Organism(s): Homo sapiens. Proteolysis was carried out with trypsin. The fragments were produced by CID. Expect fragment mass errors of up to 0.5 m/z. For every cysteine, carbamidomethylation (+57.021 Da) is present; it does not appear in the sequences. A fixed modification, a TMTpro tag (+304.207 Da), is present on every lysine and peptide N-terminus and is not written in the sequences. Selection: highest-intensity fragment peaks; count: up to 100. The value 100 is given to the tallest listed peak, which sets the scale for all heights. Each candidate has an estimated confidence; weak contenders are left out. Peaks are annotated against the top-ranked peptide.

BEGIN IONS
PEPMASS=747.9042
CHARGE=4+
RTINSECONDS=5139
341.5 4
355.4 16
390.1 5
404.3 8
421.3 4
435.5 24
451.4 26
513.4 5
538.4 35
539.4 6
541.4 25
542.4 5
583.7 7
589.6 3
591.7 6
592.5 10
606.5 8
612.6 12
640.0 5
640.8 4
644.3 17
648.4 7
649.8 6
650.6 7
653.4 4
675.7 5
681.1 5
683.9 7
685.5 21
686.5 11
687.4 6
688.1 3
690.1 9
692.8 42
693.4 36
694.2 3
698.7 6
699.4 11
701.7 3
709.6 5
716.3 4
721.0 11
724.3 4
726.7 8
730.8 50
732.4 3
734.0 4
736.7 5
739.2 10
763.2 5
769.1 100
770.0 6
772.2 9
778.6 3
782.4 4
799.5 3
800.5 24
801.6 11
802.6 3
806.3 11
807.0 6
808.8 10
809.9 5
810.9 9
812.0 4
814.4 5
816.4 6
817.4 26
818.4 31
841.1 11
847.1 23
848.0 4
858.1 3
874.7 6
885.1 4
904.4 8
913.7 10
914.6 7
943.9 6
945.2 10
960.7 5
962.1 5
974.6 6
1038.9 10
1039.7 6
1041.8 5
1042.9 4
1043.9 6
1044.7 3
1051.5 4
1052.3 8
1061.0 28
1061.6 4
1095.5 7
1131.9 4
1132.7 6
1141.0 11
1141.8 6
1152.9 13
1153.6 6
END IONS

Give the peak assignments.
y1 +K 451.4 | y2 +S 538.4 | y3 +F 685.5 | y4 +D 800.5 | y5 +I 913.7 | y13++ 904.4 | y16++ +PTD 1061.0 | y17++ +C 1141.0 | b1 +V 404.3 | b2 +H 541.4 | b4++ +PA 355.4 | b5++ +C 435.5 | b12++ 806.3 | b15++ +HSL 974.6 | b16++ +Q 1038.9 | b16+++ 692.8 | b17+++ +I 730.8 | b18++ +D 1152.9 | b18+++ 769.1 | a2 513.4 | b14+++ or y8-H2O++ 612.6 | y9++ or b10-H2O++ 690.1 | y2 M+1 539.4 | b2 M+1 542.4 | y3 M+1 686.5 | y4 M+1 801.6 | y5 M+1 914.6

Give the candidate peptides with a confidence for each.
VHPACPTDLTVDHSLQIDFSK - 99%

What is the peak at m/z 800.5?
m/z: 800.5 | Ion: y4 | Description: the last 4 residues (DFSK), charge 1+

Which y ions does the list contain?
y1, y2, y3, y4, y5, y13, y16 and y17.

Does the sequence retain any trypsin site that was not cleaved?
No missed cleavages.